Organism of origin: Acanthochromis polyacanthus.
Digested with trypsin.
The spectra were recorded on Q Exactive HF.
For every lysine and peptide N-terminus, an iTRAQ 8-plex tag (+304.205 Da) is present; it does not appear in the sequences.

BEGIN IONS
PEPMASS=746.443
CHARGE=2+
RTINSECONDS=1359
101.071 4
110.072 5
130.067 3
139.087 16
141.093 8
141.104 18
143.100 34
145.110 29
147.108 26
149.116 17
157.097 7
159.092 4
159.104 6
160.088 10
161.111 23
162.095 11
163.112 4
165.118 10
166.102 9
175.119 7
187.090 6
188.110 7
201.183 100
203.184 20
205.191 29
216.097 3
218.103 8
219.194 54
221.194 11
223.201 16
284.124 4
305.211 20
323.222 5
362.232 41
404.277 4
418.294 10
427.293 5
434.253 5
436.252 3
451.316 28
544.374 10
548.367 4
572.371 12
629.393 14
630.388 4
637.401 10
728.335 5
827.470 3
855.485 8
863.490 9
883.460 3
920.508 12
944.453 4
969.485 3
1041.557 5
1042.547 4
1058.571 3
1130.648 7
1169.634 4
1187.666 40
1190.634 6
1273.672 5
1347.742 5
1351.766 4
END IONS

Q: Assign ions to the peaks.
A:
W immonium: 159.092
whole tag: 305.211
b1: 362.232
y1: 451.316
a3: 544.374
b3: 572.371
b4: 629.393
y2: 637.401
b6: 855.485
y4: 863.490
y5: 920.508
b7: 1041.557
y7: 1130.648

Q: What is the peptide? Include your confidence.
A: GPLGPEWK - confident

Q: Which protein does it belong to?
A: Phosphatidylinositol transfer protein beta isoform (A0A3Q1H7I1), residues 170 to 177.

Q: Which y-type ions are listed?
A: y1, y2, y4, y5 and y7.

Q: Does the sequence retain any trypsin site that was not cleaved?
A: The peptide contains none.

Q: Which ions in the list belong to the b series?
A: b1, b3, b4, b6 and b7.